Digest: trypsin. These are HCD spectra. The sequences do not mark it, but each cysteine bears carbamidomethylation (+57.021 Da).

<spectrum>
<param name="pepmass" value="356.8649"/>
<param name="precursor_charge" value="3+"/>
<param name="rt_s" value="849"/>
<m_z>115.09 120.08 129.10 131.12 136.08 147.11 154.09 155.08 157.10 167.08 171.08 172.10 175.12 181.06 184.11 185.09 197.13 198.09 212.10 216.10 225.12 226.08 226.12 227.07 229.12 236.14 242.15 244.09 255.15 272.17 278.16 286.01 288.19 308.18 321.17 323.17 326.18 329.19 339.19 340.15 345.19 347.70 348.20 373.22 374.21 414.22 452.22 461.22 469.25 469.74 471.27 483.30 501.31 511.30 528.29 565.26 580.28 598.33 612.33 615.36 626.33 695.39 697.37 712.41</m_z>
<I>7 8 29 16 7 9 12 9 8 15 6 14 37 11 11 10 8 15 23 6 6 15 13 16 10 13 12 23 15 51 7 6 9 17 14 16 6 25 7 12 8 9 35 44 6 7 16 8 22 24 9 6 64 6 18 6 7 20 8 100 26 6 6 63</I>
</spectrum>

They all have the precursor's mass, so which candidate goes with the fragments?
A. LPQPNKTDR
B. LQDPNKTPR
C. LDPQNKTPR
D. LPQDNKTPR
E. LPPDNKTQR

LQDPNKTPR, choice B.

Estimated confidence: 99%
Explained peaks: 175.12 [y1], 184.11 [PN-CO internal], 212.10 [PN internal], 216.10 [QD-CO internal], 225.12 [b2-NH3], 242.15 [b2], 244.09 [QD internal], 255.15 [y2-NH3], 272.17 [y2], 308.18 [y5++], 340.15 [b3-NH3], 347.70 [y6-H2O++], 348.20 [y6-NH3++], 373.22 [y3], 414.22 [y7++], 469.25 [y8-H2O++], 469.74 [y8-NH3++], 483.30 [y4-H2O], 501.31 [y4], 598.33 [y5-NH3], 615.36 [y5], 695.39 [y6-NH3], 712.41 [y6]